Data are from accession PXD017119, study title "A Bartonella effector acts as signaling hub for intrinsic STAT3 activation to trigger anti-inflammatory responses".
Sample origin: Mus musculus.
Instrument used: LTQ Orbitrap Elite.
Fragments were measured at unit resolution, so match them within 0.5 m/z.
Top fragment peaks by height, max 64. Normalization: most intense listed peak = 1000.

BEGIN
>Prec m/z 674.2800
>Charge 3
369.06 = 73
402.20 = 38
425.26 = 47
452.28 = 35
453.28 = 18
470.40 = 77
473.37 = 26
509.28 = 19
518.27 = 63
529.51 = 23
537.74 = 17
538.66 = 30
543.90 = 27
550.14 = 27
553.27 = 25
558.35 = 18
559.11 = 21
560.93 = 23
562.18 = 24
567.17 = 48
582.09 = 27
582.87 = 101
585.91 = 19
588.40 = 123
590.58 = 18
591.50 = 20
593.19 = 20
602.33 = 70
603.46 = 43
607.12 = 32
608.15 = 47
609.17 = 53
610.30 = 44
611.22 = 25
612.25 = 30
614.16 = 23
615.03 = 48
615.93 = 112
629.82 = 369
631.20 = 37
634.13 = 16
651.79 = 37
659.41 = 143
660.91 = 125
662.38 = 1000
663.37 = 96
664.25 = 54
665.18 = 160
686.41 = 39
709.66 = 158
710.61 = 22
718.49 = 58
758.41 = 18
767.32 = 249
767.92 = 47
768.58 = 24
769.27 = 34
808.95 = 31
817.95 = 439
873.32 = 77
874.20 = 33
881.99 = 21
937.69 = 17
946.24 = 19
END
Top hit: EEQTDTSDGES(ph)VTHHIR, 75%; or EEQTDTS(ph)DGESVTHHIR, 15%; or EEQTDTSDGESVT(ph)HHIR, 5%
Too few site-determining ions to place the modification firmly.
Taxon: Mus musculus; Precursor neutral mass: 2019.818 Da
Annotated peaks (first sequence): 817.95 y14++; 629.82 b11++; 767.32 y13++; 709.66 y12++; 659.41 y11++; 660.91 y12-H3PO4++; 588.40 y15+++; 615.93 y10++; 425.26 y3; 562.18 y4; 881.99 y15++